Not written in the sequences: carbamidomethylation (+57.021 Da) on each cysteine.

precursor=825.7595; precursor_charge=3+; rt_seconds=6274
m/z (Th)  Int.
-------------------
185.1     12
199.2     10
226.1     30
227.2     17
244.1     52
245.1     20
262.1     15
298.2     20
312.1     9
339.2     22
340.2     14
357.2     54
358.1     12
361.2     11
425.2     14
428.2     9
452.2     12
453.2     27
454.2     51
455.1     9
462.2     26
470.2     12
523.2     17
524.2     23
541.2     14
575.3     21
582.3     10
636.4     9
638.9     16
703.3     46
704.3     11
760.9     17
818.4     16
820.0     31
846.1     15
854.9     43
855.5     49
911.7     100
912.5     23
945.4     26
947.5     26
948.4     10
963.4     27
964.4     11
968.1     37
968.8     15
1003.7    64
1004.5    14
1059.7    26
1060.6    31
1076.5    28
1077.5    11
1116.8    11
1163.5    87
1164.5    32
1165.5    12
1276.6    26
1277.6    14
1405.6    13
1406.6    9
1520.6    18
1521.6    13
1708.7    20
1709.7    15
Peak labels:
b2-H2O 226.1
b2 244.1
y2 262.1
b3 357.2
b3 isotope 358.1
y3 361.2
b4-H2O 452.2
b4-NH3 453.2
y4 462.2
b4 470.2
b5-H2O 523.2
b5-NH3 524.2
b5 541.2
y5 575.3
y10++ 582.3
b6-H2O 636.4
y11++ 638.9
y6 or y12++ 703.3
y13++ 760.9
y7 818.4
prec-H2O+++ 820.0
y15++ 854.9
y16++ 911.7
y8 947.5
y8 isotope 948.4
y17++ 968.1
y18++ 1003.7
y9 1076.5
y9 isotope 1077.5
y20++ 1116.8
y10 1163.5
y10 isotope 1164.5
y11 1276.6
y11 isotope 1277.6
y12 1405.6
y12 isotope 1406.6
y13 1520.6
y13 isotope 1521.6
y15 1708.7
y15 isotope 1709.7
Peptide call: QDIIAILGMDELSEEDKLTVSR
Confidence: 0.99
Chemical formula: C105H179N27O39S | Theoretical neutral mass: 2474.2574 Da | Precursor mass error: -0.3 ppm | Intensity explained: 69% | Bonds covered: 17 of 21 | From protein: ATP synthase F(1) complex subunit beta, mitochondrial (ATP5F1B, P06576) | Taxon: Homo sapiens | Measured neutral mass: 2474.257 Da | Cleavage: one end was not made by the enzyme | Order not fixed by the main ion series: Q1-D2, G8-M9, D16-K17, S21-R22

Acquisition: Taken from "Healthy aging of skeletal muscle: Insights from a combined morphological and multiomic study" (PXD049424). Biological source: Homo sapiens. Conditions of this sample: material: skeletal muscle biopsy; clinical group: healthy (no neuromuscular disorder); extract: whole tissue protein lysate, tryptic digest. Digestion of the proteins employed trypsin. Fragmentation: HCD; instrument: Orbitrap Fusion Lumos. MS2 resolution: low (0.5 m/z tolerance).